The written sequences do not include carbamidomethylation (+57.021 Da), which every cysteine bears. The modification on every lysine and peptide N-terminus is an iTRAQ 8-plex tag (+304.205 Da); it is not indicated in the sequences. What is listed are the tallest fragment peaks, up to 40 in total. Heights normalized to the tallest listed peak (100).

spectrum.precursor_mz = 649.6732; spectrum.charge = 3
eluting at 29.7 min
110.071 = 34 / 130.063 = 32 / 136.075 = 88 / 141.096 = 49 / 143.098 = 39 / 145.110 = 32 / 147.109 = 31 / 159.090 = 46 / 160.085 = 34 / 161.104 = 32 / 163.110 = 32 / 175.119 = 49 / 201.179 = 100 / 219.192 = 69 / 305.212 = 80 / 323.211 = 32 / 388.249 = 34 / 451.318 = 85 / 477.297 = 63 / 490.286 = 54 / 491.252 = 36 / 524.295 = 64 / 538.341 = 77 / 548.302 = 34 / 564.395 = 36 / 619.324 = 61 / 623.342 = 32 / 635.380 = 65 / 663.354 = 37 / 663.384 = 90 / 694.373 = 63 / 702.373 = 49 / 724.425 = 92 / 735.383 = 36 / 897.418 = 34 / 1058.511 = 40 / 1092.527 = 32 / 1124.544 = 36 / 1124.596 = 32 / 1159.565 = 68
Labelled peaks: y1 +K at 451.318, y2 +S at 538.341, y3 +W at 724.425, b2 +TA at 477.297, b3 +W at 663.384, b8 at 1124.544, a3 at 635.380, imm. Y at 136.075, imm. W at 159.090, tag ion at 305.212
Putative peptide: TAWPYGSGVWSK
ID confidence: 99%
Chemical formula: C78[13C]14H135N21[15N]2O23 | Calculated mass: 1946.0512 Da | Precursor error: -27.4 ppm | Explained intensity: 36% | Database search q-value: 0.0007 | Observed mass: 1945.998 Da

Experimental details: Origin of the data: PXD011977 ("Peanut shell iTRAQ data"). The sample derives from Arachis hypogaea. Conditions of this sample: run type: fraction series; material: shell; extract: high-pH reversed-phase peptide fraction; itraq channels: mixed treatment conditions. Digestion was done with trypsin. Acquired on TripleTOF 5600.